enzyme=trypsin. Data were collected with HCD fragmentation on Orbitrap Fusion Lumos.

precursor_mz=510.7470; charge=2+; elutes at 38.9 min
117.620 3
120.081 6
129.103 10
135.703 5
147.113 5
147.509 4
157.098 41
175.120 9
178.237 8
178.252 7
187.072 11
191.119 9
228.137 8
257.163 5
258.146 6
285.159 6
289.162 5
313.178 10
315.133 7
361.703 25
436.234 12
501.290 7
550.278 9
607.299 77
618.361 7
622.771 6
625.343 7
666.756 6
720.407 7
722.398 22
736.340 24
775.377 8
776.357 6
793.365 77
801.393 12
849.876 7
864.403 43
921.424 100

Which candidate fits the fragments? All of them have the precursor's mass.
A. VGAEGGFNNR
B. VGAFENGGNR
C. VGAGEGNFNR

Best fit: C
For the b and y ions, the match counts are 9 for A, 7 for B and 12 for C.

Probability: 99%
Annotated peaks:
mz,ion
120.081,immonium F
129.103,a2
157.098,b2
175.120,y1
187.072,int GE
228.137,b3
257.163,a4
285.159,b4
289.162,y2
315.133,int GAGE
436.234,y3
550.278,y4
607.299,y5
736.340,y6
793.365,y7
864.403,y8
921.424,y9